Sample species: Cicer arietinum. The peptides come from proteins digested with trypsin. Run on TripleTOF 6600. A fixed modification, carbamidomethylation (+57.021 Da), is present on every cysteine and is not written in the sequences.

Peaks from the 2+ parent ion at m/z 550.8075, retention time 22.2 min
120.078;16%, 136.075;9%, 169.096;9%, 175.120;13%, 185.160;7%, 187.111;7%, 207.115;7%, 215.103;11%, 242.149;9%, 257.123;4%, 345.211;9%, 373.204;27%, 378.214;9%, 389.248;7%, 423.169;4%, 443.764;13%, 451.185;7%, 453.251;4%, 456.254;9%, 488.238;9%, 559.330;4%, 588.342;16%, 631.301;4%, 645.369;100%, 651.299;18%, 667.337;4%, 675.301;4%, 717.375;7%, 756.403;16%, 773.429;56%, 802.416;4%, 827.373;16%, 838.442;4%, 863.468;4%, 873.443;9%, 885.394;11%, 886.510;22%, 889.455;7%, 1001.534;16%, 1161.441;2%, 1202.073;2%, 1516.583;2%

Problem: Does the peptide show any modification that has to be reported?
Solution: No, none to report.

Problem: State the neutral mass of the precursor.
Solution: Computed: 1099.600 Da. Method: (m/z − 1.00728) × 2.

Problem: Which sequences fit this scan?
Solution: VDIQGAQTLR
How sure: very high

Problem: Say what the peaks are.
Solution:
175.120 y1+
389.248 y3+
588.342 y5+
645.369 y6+
773.429 y7+
886.510 y8+
443.764 y8++
1001.534 y9+
215.103 b2+
456.254 b4+
756.403 y7-NH3+
378.214 y7-H2O++
187.111 a2+
242.149 int. IQ
257.123 int. QGA

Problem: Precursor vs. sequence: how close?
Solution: The calculated value is m/z 550.8066, and the resulting error is +1.7 ppm.

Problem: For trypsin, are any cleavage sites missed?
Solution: Missed cleavages: none.